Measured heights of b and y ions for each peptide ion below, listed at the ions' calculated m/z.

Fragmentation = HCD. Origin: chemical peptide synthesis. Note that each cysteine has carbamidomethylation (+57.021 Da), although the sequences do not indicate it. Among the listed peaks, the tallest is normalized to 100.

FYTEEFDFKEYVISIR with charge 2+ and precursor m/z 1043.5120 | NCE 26
175.119 49 y1+
311.139 54 b2+
375.235 85 y3+
412.187 23 b3+
488.319 70 y4+
541.229 24 b4+
587.388 24 y5+
670.272 28 b5+
750.451 20 y6+
773.401 14 y12++
879.493 100 y7+
888.446 58 y14++
932.367 27 b7+
1007.588 90 y8+
1154.657 95 y9+
1269.684 57 y10+
1416.752 24 y11+

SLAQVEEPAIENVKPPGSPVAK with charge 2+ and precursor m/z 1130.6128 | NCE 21
201.123 2 b2+
400.219 6 b4+
414.271 8 y4+
499.287 6 b5+
628.330 11 b6+
655.377 4 y7+
752.430 100 y8+
757.373 33 b7+
816.951 5 y16++
880.525 15 y9+
881.473 12 y17++
925.463 5 b9+
931.007 6 y18++
979.594 3 y10+
995.036 8 y19++
1022.042 4 b20++
1030.555 9 y20++
1038.547 11 b10+
1057.560 5 b21++
1093.636 6 y11+
1167.589 6 b11+
1222.679 13 y12+
1281.632 3 b12+
1335.763 3 y13+
1380.701 16 b13+
1503.853 43 y15+
1508.796 22 b14+
1632.896 8 y16+
1761.938 9 y17+
1846.954 3 b18+

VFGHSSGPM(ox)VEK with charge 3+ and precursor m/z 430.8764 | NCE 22
147.113 2 y1+
221.116 1 b4++
247.144 4 b2+
264.632 1 b5++
276.155 1 y2+
308.148 1 b6++
310.160 3 y5++
336.659 1 b7++
338.670 1 y6++
375.224 2 y3+
382.186 1 y7++
385.185 1 b8++
425.702 1 y8++
441.224 1 b4+
458.703 2 b9++
494.232 10 y9++
508.237 1 b10++
522.259 5 y4+
522.743 40 y10++
528.257 1 b5+
572.758 1 b11++
596.277 100 y11++
615.289 1 b6+
619.312 2 y5+
672.310 2 b7+
676.333 3 y6+
763.365 3 y7+
850.398 5 y8+
916.398 1 b9+

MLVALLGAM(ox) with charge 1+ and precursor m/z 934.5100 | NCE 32
166.053 44 y1+
237.090 29 y2+
245.132 44 b2+
294.112 43 y3+
344.200 54 b3+
407.196 64 y4+
415.237 100 b4+
520.280 18 y5+
528.321 52 b5+
591.317 8 y6+
641.405 8 b6+
698.427 6 b7+
769.464 3 b8+

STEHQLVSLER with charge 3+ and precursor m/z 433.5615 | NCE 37
175.119 41 y1+
189.087 6 b2+
209.126 1 y3++
292.127 2 b5++
304.162 16 y2+
417.246 14 y3+
455.188 14 b4+
491.277 3 y8++
504.278 100 y4+
583.247 32 b5+
603.346 24 y5+
696.331 11 b6+
716.430 13 y6+
844.489 13 y7+
981.548 1 y8+